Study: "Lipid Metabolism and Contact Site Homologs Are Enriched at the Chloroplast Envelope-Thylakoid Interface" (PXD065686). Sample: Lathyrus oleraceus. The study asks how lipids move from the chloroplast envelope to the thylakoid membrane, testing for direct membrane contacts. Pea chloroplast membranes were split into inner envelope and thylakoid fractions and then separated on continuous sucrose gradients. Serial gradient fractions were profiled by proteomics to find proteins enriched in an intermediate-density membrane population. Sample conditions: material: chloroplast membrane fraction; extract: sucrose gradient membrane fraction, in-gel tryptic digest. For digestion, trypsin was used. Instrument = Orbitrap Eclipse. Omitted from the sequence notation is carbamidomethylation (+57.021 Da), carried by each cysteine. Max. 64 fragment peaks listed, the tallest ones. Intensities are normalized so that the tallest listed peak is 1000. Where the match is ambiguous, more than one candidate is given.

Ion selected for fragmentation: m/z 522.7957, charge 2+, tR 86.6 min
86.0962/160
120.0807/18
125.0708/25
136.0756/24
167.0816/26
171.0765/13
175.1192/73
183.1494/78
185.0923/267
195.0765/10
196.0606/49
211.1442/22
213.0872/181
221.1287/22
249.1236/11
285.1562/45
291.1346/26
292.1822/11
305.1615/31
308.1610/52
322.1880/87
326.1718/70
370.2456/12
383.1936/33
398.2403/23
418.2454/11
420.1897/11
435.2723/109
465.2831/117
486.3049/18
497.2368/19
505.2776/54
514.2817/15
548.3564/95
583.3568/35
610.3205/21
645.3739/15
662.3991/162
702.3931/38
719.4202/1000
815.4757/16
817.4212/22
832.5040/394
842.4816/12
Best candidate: DPLGNLIFR
Chance of being right: 0.99
Competing matches: none found
PTMs: none; Calculated mass: 1043.5764 Da; Explained intensity: 90%; Cleavages seen: 8 of 8; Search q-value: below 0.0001; Observed mass: 1043.577 Da
Annotation:
86.0962 → L/I immonium
120.0807 → F immonium
175.1192 → y(1)
183.1494 → internal-PL-CO
185.0923 → a(2)
195.0765 → b(2)-H2O
211.1442 → internal-PL
213.0872 → b(2)
285.1562 → internal-LGN
305.1615 → y(2)-NH3
308.1610 → b(3)-H2O
322.1880 → y(2)
326.1718 → b(3)
383.1936 → b(4)
398.2403 → internal-LGNL
418.2454 → y(3)-NH3
435.2723 → y(3)
465.2831 → y(8)++
497.2368 → b(5)
514.2817 → precursor-NH3++
548.3564 → y(4)
610.3205 → b(6)
645.3739 → y(5)-NH3
662.3991 → y(5)
702.3931 → y(6)-NH3
719.4202 → y(6)
815.4757 → y(7)-NH3
832.5040 → y(7)